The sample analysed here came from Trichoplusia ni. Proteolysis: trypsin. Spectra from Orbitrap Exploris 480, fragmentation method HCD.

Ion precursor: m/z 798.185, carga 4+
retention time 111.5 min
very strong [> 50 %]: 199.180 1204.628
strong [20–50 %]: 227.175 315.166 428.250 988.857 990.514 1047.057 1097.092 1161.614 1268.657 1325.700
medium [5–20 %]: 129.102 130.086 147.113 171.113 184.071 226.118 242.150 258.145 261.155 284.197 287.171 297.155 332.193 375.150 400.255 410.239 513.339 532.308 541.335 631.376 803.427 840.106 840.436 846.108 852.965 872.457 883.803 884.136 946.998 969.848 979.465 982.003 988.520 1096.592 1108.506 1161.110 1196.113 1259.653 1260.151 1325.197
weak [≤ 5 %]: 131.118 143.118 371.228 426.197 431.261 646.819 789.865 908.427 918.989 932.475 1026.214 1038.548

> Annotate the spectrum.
{"y1+": 147.11, "y2+": 261.16, "y3+": 332.19, "y4+": 431.26, "y5+": 532.31, "y6+": 631.38, "y8+": 803.43, "y9+": 932.48, "y15++": 852.97, "y17++": 947.00, "y18++": 990.51, "y19++": 1047.06, "y20++": 1096.59, "y21++": 1161.11, "y22++": 1204.63, "y23++": 1268.66, "y23+++": 846.11, "y24++": 1325.20, "y24+++": 883.80, "y28+++": 988.52, "y29+++": 1026.21, "b2+": 227.18, "b3+": 284.20, "b4+": 371.23, "b5+": 428.25, "b6+": 541.34, "y1-H2O+": 129.10, "y1-NH3+": 130.09, "y3-NH3+": 315.17, "y5-NH3++": 258.15, "y18-NH3++": 982.00, "y19-NH3++": 1038.55, "y22-NH3++": 1196.11, "y23-H2O++": 1259.65, "y23-NH3++": 1260.15, "b5-H2O+": 410.24, "a2+": 199.18, "a5+": 400.26, "a6+": 513.34, "internal LG-CO": 143.12, "internal LG": 171.11, "internal LQ": 242.15, "y24+++ isotope": 884.14, "y28+++ isotope": 988.86, "y20++ isotope": 1097.09, "y21++ isotope": 1161.61, "y24++ isotope": 1325.70}

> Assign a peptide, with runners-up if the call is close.
* ILGSGLLQSEVLSGMVFKREIEGDVTVANK [99%]